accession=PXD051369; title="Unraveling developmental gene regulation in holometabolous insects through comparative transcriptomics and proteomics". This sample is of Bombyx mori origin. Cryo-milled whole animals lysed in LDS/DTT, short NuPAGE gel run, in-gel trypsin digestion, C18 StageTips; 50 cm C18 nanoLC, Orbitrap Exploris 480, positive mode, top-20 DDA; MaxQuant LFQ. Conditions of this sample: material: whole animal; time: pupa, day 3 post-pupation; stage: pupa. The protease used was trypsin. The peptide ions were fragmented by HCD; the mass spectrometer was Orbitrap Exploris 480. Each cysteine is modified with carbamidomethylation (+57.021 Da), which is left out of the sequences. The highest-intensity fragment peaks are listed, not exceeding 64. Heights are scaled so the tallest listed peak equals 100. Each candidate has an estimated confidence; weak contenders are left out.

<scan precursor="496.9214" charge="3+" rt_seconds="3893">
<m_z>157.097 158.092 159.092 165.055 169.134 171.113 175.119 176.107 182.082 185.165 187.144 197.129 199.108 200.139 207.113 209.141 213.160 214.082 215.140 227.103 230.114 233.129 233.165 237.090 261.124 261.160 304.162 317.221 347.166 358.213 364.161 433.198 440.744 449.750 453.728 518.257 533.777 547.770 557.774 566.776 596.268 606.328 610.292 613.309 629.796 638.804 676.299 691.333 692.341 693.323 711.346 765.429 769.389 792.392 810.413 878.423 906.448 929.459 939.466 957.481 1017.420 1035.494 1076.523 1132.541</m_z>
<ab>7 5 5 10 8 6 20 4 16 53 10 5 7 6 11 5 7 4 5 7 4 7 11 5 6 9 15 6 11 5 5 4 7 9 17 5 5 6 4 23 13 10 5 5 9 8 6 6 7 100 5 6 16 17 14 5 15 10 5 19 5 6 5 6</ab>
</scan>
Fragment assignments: 317.221 is y3+, 606.328 is y5+, 769.389 is y6+, 906.448 is y7+, 453.728 is y7++, 1035.494 is y8+, 1132.541 is y9+, 566.776 is y9++, 610.292 is y10++, 638.804 is y11++, 213.160 is b2+, 557.774 is y9-H2O++, 629.796 is y11-H2O++, 185.165 is a2+, 364.161 is int. PEH, 159.092 is immonium W
First choice: VIGSPEHYAW[+31.9898]GIK
Probability correct: 0.85
Elemental formula: C69H101N17O20
Calculated monoisotopic mass: 1487.7409 Da
Explained intensity: 29%
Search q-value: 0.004
Neutral mass: 1487.742 Da
Order taken from the database: V1-I2, A9-W10, G11-K13